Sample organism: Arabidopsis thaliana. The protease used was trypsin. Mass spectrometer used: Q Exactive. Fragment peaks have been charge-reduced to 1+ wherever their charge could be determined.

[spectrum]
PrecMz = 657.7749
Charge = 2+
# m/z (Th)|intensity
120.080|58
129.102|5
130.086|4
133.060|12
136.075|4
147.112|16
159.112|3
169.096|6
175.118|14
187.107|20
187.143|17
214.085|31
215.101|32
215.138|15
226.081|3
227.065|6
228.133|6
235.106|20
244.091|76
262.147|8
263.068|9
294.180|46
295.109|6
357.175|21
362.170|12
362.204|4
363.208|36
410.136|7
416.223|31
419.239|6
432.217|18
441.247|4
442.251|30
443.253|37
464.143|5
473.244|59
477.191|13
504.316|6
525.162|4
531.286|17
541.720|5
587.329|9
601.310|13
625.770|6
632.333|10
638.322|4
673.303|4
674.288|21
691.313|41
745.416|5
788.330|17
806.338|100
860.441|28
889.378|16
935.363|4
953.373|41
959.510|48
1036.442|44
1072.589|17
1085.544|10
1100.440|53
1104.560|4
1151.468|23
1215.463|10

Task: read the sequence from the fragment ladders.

The precursor ion at m/z 657.7749 carries charge 2+, so its neutral mass is 1313.535 Da.

Starting from water plus a proton (19.018), the y series reads from the C-terminus:
y1 175.118: +156.100 = R
y2 262.147: +87.029 = S
y4 416.223: +154.076 = a gap that fits G + P (order open)
y5 473.244: +57.021 = G
y? 691.313: +218.069 = a gap that fits A + M(+15.99), or M + S (order open)
y? 806.338: +115.025 = D
y? 953.373: +147.035 = M(+15.99)
y? 1100.440: +147.067 = F
y? 1215.463: +115.023 = D
From the final y ion to the whole peptide (MH+): 99.08 = V

The b series is read from the N-terminus and starts from a proton (1.007):
b2 215.101: +214.094 = a gap that fits D + V (order open)
b3 362.170: +147.069 = F

From these steps alone: VDFM[+15.9949]D[gap 218.069]G[gap 154.076]SR.

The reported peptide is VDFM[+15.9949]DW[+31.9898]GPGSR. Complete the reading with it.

W[+31.9898] accounts for the 218.069 gap (calc. 218.069).
PG accounts for the 154.076 gap (calc. 154.074).
Whole peptide: calculated 1313.535 Da, measured 1313.535.

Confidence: 90%
Matched peaks: {"120.08": "immonium F", "175.12": "y1", "187.11": "a2", "215.10": "b2", "262.15": "y2", "263.07": "internal-M[+15.9949]D", "295.11": "internal-FM[+15.9949]", "362.17": "b3", "410.14": "internal-DFM[+15.9949]", "416.22": "y4", "473.24": "y5", "477.19": "y8^2", "525.16": "internal-DFM[+15.9949]D", "541.72": "y9-18^2", "625.77": "precursor-64^2", "673.30": "y6-18", "674.29": "y6-17", "691.31": "y6", "788.33": "y7-18", "806.34": "y7", "889.38": "y8-64", "935.36": "y8-18", "953.37": "y8", "1036.44": "y9-64", "1100.44": "y9", "1151.47": "y10-64", "1215.46": "y10"}